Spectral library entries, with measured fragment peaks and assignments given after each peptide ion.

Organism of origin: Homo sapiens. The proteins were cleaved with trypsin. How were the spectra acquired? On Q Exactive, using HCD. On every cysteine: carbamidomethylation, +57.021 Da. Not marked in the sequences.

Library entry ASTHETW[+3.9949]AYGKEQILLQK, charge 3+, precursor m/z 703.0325
	pic 1219.70 / 16 = y10
	pic 1198.58 / 69
	pic 1158.49 / 7
	pic 1108.46 / 14 = b10
	pic 1056.64 / 35 = y9
	pic 1051.43 / 23 = b9
	pic 1050.53 / 15
	pic 924.48 / 13 = y15^2
	pic 921.48 / 8
	pic 888.38 / 55 = b8
	pic 871.52 / 36 = y7
	pic 860.41 / 16 = b15^2
	pic 855.95 / 19 = y14^2
	pic 847.44 / 13 = y14-NH3^2
	pic 817.34 / 18 = b7
	pic 803.88 / 22 = b14^2
	pic 791.42 / 18 = y13^2
	pic 790.90 / 14
	pic 782.48 / 7
	pic 747.34 / 25 = b13^2
	pic 742.48 / 21 = y6
	pic 697.36 / 15 = precursor-NH3^3
	pic 686.32 / 48
	pic 683.31 / 7 = b12^2
	pic 669.39 / 8
	pic 668.32 / 16
	pic 644.67 / 13
	pic 644.30 / 18
	pic 627.27 / 16 = b6
	pic 616.66 / 27 = y15^3
	pic 614.42 / 12 = y5
	pic 528.82 / 7 = y9^2
	pic 526.23 / 28 = b5
	pic 501.34 / 23 = y4
	pic 500.31 / 8 = y8^2
	pic 442.23 / 16
	pic 397.18 / 15 = b4
	pic 388.26 / 23 = y3
	pic 369.19 / 8 = a4
	pic 355.23 / 14 = int. QIL
	pic 313.19 / 14
	pic 275.17 / 31 = y2
	pic 258.14 / 44 = y2-NH3
	pic 258.11 / 12 = int. EQ
	pic 257.16 / 27 = y2-H2O
	pic 243.13 / 19
	pic 242.15 / 26 = int. QI
	pic 242.11 / 7 = b3-H2O
	pic 240.13 / 14
	pic 214.15 / 19 = int. QI-CO
	pic 209.10 / 33
	pic 208.11 / 14
	pic 200.10 / 49
	pic 186.12 / 28 = int. GK
	pic 185.16 / 19
	pic 175.12 / 18
	pic 147.11 / 61 = y1
	pic 136.08 / 56 = imm(Y)
	pic 130.09 / 25 = y1-NH3
	pic 129.10 / 100 = y1-H2O
	pic 129.07 / 7
	pic 120.08 / 21
	pic 110.07 / 44 = imm(H)
	pic 101.07 / 28 = imm(Q)
Est. probability: 90%

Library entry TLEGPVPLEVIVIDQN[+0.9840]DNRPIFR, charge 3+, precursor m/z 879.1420
	pic 1237.63 / 2
	pic 1211.14 / 27 = y21^2
	pic 1202.14 / 12 = y21-H2O^2
	pic 1160.58 / 14 = y9
	pic 1146.62 / 39 = y20^2
	pic 1142.57 / 5 = y9-H2O
	pic 1138.12 / 3
	pic 1122.60 / 4
	pic 1118.11 / 27 = y19^2
	pic 1069.58 / 4 = y18^2
	pic 1032.52 / 3 = y8
	pic 1020.05 / 100 = y17^2
	pic 1011.54 / 4 = y17-NH3^2
	pic 1011.04 / 3 = y17-H2O^2
	pic 971.52 / 7 = y16^2
	pic 917.49 / 22 = y7
	pic 914.98 / 14 = y15^2
	pic 900.47 / 3 = y7-NH3
	pic 850.46 / 9 = y14^2
	pic 802.47 / 17 = y6
	pic 800.92 / 9 = y13^2
	pic 764.49 / 3
	pic 744.38 / 6 = y12^2
	pic 694.85 / 3 = y11^2
	pic 680.37 / 9
	pic 651.41 / 8 = int. PLEVIV
	pic 638.31 / 2 = y10^2
	pic 624.29 / 9
	pic 597.33 / 2 = b6
	pic 580.79 / 12 = y9^2
	pic 579.31 / 4 = b6-H2O
	pic 569.33 / 2 = a6
	pic 552.34 / 9 = int. PLEVI
	pic 532.32 / 6 = y4
	pic 459.25 / 6 = y7^2
	pic 448.22 / 2
	pic 439.25 / 11 = int. VPLE
	pic 401.74 / 4 = y6^2
	pic 401.20 / 3 = b4
	pic 383.19 / 4 = b4-H2O
	pic 365.18 / 2
	pic 355.20 / 9
	pic 344.18 / 5 = b3
	pic 340.19 / 8 = int. PLE
	pic 337.19 / 12
	pic 284.12 / 3 = int. EGP
	pic 266.11 / 7 = int. EGP-H2O
	pic 254.15 / 4 = int. GPV
	pic 243.13 / 2 = int. LE
	pic 226.16 / 3
	pic 215.14 / 37 = b2
	pic 211.14 / 4 = int. PL
	pic 197.13 / 4 = b2-H2O
	pic 187.14 / 91 = a2
	pic 183.15 / 5 = int. PL-CO
	pic 175.12 / 6 = y1
	pic 169.13 / 13
	pic 155.08 / 6 = int. GP
	pic 143.12 / 3
	pic 127.09 / 3 = int. GP-CO
	pic 113.45 / 2
	pic 113.39 / 4
	pic 113.34 / 4
	pic 101.07 / 5 = imm(Q)
Est. probability: 98%